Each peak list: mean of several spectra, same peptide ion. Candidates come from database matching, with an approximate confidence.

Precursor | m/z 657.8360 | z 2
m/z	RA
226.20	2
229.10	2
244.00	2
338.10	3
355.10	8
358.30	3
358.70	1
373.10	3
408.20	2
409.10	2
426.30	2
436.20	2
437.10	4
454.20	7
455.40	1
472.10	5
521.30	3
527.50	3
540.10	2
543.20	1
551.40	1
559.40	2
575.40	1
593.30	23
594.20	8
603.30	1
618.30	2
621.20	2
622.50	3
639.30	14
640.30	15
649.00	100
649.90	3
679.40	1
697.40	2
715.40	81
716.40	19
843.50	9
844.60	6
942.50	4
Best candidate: ENEVKPPSTTGR (0.99)
Modifications: none | Monoisotopic mass: 1313.6575 Da | Share of listed intensity explained: 76%
Ions assigned: 649.00 is precursor-H2O++; 715.40 is y7; 593.30 is y11++; 716.40 is y7 13C; 843.50 is y8; 355.10 is b3-H2O; 454.20 is b4-H2O; 844.60 is y8 13C; 942.50 is y9; 373.10 is b3; 521.30 is y5; 358.30 is y7++; 618.30 is y6; 455.40 is b4-H2O 13C

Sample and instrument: Sample species: Schizosaccharomyces pombe. Fragmentation: CID. Fragments were measured at unit resolution, so match them within 0.5 m/z.